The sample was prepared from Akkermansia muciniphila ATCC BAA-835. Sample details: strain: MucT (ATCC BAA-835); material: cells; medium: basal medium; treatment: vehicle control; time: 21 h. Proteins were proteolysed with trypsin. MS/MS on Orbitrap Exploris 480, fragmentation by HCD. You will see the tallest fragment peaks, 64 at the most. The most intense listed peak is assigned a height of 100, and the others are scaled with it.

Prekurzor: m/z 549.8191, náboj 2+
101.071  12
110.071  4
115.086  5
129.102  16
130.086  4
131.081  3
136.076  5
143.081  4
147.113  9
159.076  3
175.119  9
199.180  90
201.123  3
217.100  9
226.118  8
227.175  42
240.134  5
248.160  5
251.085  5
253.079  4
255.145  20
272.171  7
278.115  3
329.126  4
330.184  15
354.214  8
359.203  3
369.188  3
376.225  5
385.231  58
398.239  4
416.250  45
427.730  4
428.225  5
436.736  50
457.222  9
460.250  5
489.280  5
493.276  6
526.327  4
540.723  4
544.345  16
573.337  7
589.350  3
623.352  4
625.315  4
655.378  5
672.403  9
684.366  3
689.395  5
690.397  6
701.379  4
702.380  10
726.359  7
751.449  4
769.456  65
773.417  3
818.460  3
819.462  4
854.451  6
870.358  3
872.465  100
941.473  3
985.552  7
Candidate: LICPQKPATK
Probability correct: 99%
Theoretical neutral mass: 1097.6267 Da; Precursor error: -2.8 ppm; Explained intensity: 79%; Bond coverage: 8 of 9; Order taken from the database: P7-A8
Fragment ions: 101.07: Imm-Q, 129.10: y1-H2O, 130.09: y1-NH3, 147.11: y1, 199.18: a2, 217.10: internal-IC, 226.12: internal-PQ, 227.18: b2, 248.16: y2, 329.13: internal-CPQ, 330.18: b3, 354.21: internal-PQK, 376.23: y7-H2O++, 385.23: y7++, 398.24: y4-H2O, 416.25: y4, 427.73: y8-H2O++, 428.23: y8-NH3++, 436.74: y8++, 457.22: internal-CPQK, 493.28: y9++, 544.35: y5, 623.35: internal-PQKPAT, 655.38: y6-NH3, 672.40: y6, 751.45: y7-H2O, 769.46: y7, 854.45: y8-H2O, 872.47: y8, 985.55: y9